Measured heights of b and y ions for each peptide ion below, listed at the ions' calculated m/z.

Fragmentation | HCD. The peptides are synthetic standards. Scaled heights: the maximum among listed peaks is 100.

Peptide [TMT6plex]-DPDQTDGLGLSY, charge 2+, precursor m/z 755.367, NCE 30
-----
182.08; 32 (y_1)
269.11; 85 (y_2)
345.20; 32 (b_1)
382.20; 4 (y_3)
439.22; 2 (y_4)
557.28; 39 (b_3)
685.34; 51 (b_4)
786.38; 17 (b_5)
901.41; 41 (b_6)
958.43; 100 (b_7)
1071.52; 42 (b_8)
1128.54; 93 (b_9)
1241.62; 15 (b_10)
-----

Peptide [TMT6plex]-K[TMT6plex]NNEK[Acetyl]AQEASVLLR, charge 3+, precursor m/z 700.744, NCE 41
-----
175.12; 100 (y_1)
288.20; 11 (y_2)
294.22; 7 (b_1^2+)
351.24; 11 (b_2^2+)
401.29; 12 (y_3)
408.26; 28 (b_3^2+)
472.78; 24 (b_4^2+)
500.36; 8 (y_4)
557.83; 65 (b_5^2+)
593.35; 42 (b_6^2+)
657.38; 29 (b_7^2+)
658.42; 38 (y_6)
721.90; 26 (b_8^2+)
757.40; 11 (y_13^2+)
815.51; 7 (b_3)
915.53; 16 (y_8)
944.56; 13 (b_4)
963.56; 5 (b_13^2+)
986.56; 30 (y_9)
1156.67; 18 (y_10)
-----

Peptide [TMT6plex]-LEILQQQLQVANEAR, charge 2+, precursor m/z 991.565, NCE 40
-----
175.12; 25 (y_1)
246.16; 26 (y_2)
343.25; 35 (b_1)
375.20; 3 (y_3)
472.30; 100 (b_2)
489.24; 5 (y_4)
560.28; 10 (y_5)
585.38; 49 (b_3)
659.35; 7 (y_6)
698.46; 35 (b_4)
787.41; 8 (y_7)
826.52; 23 (b_5)
900.49; 9 (y_8)
954.58; 13 (b_6)
1028.55; 9 (y_9)
1082.64; 9 (b_7)
1156.61; 11 (y_10)
1195.72; 5 (b_8)
1284.67; 12 (y_11)
1323.78; 2 (b_9)
1397.75; 15 (y_12)
1510.83; 8 (y_13)
1639.88; 5 (y_14)
-----

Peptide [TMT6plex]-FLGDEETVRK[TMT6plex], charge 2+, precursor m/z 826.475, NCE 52
-----
376.28; 65 (y_1)
377.24; 100 (b_1)
490.32; 17 (b_2)
532.38; 6 (y_2)
547.34; 10 (b_3)
631.45; 4 (y_3)
662.37; 44 (b_4)
732.49; 5 (y_4)
791.41; 14 (b_5)
920.46; 8 (b_6)
990.58; 5 (y_6)
-----

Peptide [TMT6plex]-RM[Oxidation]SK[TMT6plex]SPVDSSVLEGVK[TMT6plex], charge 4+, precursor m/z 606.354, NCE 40
-----
376.28; 98 (y_1)
386.27; 3 (b_1)
420.92; 1 (b_7^3+)
459.26; 23 (b_8^3+)
475.34; 21 (y_2)
488.27; 8 (b_9^3+)
517.29; 20 (b_10^3+)
532.37; 100 (y_3)
532.82; 3 (b_5^2+)
550.31; 7 (b_11^3+)
588.00; 3 (b_12^3+)
630.88; 4 (b_7^2+)
631.36; 2 (y_10^2+)
661.41; 67 (y_4)
688.39; 32 (b_8^2+)
723.41; 4 (y_12^2+)
731.91; 12 (b_9^2+)
774.49; 28 (y_5)
775.42; 34 (b_10^2+)
824.96; 10 (b_11^2+)
873.56; 2 (y_6)
881.50; 2 (b_12^2+)
-----

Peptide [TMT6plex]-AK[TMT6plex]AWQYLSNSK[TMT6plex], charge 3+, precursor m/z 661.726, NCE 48
-----
301.21; 73 (b_1)
329.74; 55 (b_2^2+)
365.25; 96 (b_3^2+)
376.28; 85 (y_1)
458.29; 88 (b_4^2+)
463.31; 65 (y_2)
522.32; 100 (b_5^2+)
577.35; 36 (y_3)
603.86; 18 (b_6^2+)
658.47; 48 (b_2)
664.38; 66 (y_4)
729.50; 35 (b_3)
777.47; 27 (y_5)
915.58; 16 (b_4)
940.53; 10 (y_6)
1043.64; 11 (b_5)
1206.70; 3 (b_6)
-----

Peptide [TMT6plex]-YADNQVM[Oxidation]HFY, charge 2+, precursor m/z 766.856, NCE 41
-----
182.08; 2 (y_1)
329.15; 4 (y_2)
393.23; 26 (b_1)
464.27; 27 (b_2)
466.21; 5 (y_3)
579.30; 75 (b_3)
676.32; 4 (b_9^2+)
693.34; 49 (b_4)
821.40; 100 (b_5)
920.47; 35 (b_6)
1067.50; 3 (b_7)
-----

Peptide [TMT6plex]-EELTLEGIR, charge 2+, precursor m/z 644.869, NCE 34
-----
175.12; 84 (y_1)
345.22; 100 (y_3)
359.21; 28 (b_1)
474.27; 7 (y_4)
488.26; 47 (b_2)
587.35; 6 (y_5)
601.34; 23 (b_3)
688.40; 9 (y_6)
702.39; 55 (b_4)
801.48; 24 (y_7)
815.47; 42 (b_5)
930.53; 28 (y_8)
944.51; 96 (b_6)
1001.54; 79 (b_7)
1114.62; 33 (b_8)
-----

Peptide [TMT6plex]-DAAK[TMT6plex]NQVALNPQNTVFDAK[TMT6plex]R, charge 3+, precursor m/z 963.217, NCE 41
-----
175.12; 30 (y_1)
266.69; 1 (y_2^2+)
302.21; 28 (y_3^2+)
345.20; 33 (b_1)
359.72; 1 (y_4^2+)
416.23; 16 (b_2)
422.77; 6 (b_4^2+)
433.26; 3 (y_5^2+)
479.79; 19 (b_5^2+)
482.79; 3 (y_6^2+)
487.27; 13 (b_3)
532.38; 4 (y_2)
533.32; 2 (y_7^2+)
543.82; 100 (b_6^2+)
590.34; 3 (y_8^2+)
593.35; 84 (b_7^2+)
603.41; 75 (y_3)
628.87; 89 (b_8^2+)
654.37; 2 (y_9^2+)
685.41; 20 (b_9^2+)
702.89; 22 (y_10^2+)
718.44; 7 (y_4)
742.44; 33 (b_10^2+)
759.91; 4 (y_11^2+)
844.53; 8 (b_4)
851.98; 2 (y_13^2+)
865.51; 10 (y_5)
901.51; 2 (y_14^2+)
958.57; 9 (b_5)
964.58; 6 (y_6)
1065.63; 6 (y_7)
1086.63; 14 (b_6)
1179.67; 8 (y_8)
1185.70; 9 (b_7)
1256.74; 7 (b_8)
1307.73; 2 (y_9)
1404.78; 15 (y_10)
1483.86; 5 (b_10)
1518.82; 3 (y_11)
-----

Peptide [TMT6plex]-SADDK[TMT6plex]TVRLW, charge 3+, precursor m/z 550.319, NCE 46
-----
205.10; 23 (y_1)
317.20; 22 (b_1)
318.18; 10 (y_2)
388.24; 24 (b_2)
474.28; 23 (y_3)
488.28; 61 (b_5^2+)
503.27; 76 (b_3)
516.33; 12 (y_6^2+)
538.80; 40 (b_6^2+)
573.35; 18 (y_4)
573.85; 21 (y_7^2+)
588.34; 17 (b_7^2+)
618.29; 100 (b_4)
674.40; 14 (y_5)
-----

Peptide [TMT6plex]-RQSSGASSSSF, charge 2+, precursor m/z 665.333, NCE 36
-----
166.09; 73 (y_1)
253.12; 76 (y_2)
340.15; 6 (y_3)
373.21; 8 (b_5^2+)
386.27; 11 (b_1)
408.73; 25 (b_6^2+)
452.25; 52 (b_7^2+)
495.76; 84 (b_8^2+)
514.33; 6 (b_2)
539.28; 100 (b_9^2+)
582.79; 71 (b_10^2+)
688.39; 5 (b_4)
745.42; 12 (b_5)
816.45; 32 (b_6)
903.48; 28 (b_7)
990.52; 28 (b_8)
1077.55; 31 (b_9)
1164.58; 19 (b_10)
-----

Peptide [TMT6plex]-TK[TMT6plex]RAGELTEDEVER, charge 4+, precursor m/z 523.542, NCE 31
-----
175.12; 29 (y_1)
282.20; 3 (b_3^3+)
304.16; 8 (y_2)
324.88; 4 (b_5^3+)
367.90; 21 (b_6^3+)
403.23; 21 (y_3)
405.59; 7 (b_7^3+)
439.27; 21 (b_8^3+)
482.29; 37 (b_9^3+)
520.63; 100 (b_10^3+)
532.27; 31 (y_4)
551.34; 7 (b_6^2+)
563.65; 53 (b_11^3+)
596.67; 14 (b_12^3+)
639.68; 23 (b_13^3+)
647.30; 24 (y_5)
658.41; 5 (b_8^2+)
722.93; 5 (b_9^2+)
776.34; 16 (y_6)
780.44; 8 (b_10^2+)
844.96; 19 (b_11^2+)
877.39; 9 (y_7)
990.47; 5 (y_8)
-----

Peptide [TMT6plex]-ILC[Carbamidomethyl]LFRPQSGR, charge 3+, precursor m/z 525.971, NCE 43
-----
175.12; 31 (y_1)
232.14; 5 (y_2)
272.65; 10 (y_5^2+)
319.17; 14 (y_3)
343.25; 47 (b_1)
350.70; 3 (y_6^2+)
424.23; 5 (y_7^2+)
447.23; 11 (y_4)
456.34; 58 (b_2)
480.77; 2 (y_8^2+)
516.81; 9 (b_6^2+)
544.28; 100 (y_5)
560.79; 9 (y_9^2+)
565.34; 2 (b_7^2+)
616.37; 55 (b_3)
617.33; 20 (y_10^2+)
629.37; 4 (b_8^2+)
729.45; 23 (b_4)
876.52; 7 (b_5)
-----

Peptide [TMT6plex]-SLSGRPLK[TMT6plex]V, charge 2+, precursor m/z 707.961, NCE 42
-----
317.20; 80 (b_1)
430.29; 48 (b_2)
475.34; 34 (y_2)
517.32; 25 (b_3)
574.34; 15 (b_4)
588.43; 13 (y_3)
649.42; 28 (b_8^2+)
685.48; 100 (y_4)
730.44; 42 (b_5)
898.60; 9 (y_6)
940.58; 9 (b_7)
985.64; 13 (y_7)
1098.72; 12 (y_8)
-----